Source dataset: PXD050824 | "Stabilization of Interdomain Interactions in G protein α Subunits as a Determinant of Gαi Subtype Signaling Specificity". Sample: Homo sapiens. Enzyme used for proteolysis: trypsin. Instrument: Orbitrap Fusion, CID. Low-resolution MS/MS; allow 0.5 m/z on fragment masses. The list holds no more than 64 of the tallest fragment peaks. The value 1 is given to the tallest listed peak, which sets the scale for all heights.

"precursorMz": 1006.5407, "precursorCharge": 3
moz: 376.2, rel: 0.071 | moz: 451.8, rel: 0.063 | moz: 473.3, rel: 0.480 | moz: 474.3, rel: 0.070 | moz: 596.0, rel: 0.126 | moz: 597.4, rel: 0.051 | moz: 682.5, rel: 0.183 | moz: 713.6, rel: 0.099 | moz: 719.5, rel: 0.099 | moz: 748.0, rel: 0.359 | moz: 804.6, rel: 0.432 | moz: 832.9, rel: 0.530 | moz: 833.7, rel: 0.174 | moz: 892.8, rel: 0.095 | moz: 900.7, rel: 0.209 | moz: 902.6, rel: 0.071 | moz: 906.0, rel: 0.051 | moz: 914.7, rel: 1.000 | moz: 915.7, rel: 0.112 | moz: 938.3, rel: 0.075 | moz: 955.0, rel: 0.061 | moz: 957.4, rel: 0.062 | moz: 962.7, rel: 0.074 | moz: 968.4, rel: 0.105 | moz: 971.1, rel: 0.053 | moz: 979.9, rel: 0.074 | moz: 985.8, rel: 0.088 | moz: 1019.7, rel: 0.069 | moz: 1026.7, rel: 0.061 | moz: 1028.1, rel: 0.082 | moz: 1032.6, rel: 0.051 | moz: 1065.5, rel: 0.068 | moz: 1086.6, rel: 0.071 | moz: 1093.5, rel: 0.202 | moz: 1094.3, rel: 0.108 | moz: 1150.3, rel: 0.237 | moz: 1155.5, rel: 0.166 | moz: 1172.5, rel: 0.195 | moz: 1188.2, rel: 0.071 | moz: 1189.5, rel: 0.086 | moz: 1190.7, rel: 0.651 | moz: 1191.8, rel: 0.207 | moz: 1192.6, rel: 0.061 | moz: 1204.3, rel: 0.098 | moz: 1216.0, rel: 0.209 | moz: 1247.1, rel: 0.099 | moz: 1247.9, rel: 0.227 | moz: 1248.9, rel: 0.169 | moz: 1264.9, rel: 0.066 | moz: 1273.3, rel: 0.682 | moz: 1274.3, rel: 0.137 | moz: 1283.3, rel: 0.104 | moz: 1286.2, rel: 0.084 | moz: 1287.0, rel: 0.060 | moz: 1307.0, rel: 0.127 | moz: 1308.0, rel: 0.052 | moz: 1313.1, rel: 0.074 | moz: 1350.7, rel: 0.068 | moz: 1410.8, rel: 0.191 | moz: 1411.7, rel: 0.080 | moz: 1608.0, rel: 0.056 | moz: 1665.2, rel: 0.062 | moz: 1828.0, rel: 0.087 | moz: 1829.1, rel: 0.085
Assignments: 376.2 y1 | 451.8 b4++ | 473.3 y2 | 474.3 y2 isotope | 596.0 y8++ | 682.5 b8++ | 719.5 y4 | 748.0 b9++ | 804.6 b10++ | 832.9 b11++ | 902.6 b4 | 914.7 b12++ | 962.7 y6-NH3 | 1086.6 b6 | 1093.5 b15++ or y7 | 1150.3 b16++ | 1190.7 y8 | 1191.8 y8 isotope | 1216.0 b17++ | 1273.3 b18++ | 1410.8 y10 | 1411.7 y10 isotope | 1608.0 b10 | 1828.0 b12 | 1829.1 b12 isotope
Proposed peptides: {"(tmt)-EK(tmt)ADAIYNMIGYPNFIMDPK(tmt)": "99%"}
Modifications: a TMT 6/10/11-plex tag on the N-terminus, a TMT 6/10/11-plex tag on K2 and a TMT 6/10/11-plex tag on K20
Formula: C130[13C]12H220N27[15N]3O37S2
Intensity explained: 63%
Bonds covered: 11 of 19
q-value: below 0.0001
Observed mass: 3016.600 Da
Residues the ladder does not order: E1-D4, A5-I6, Y7-N8, P13-I16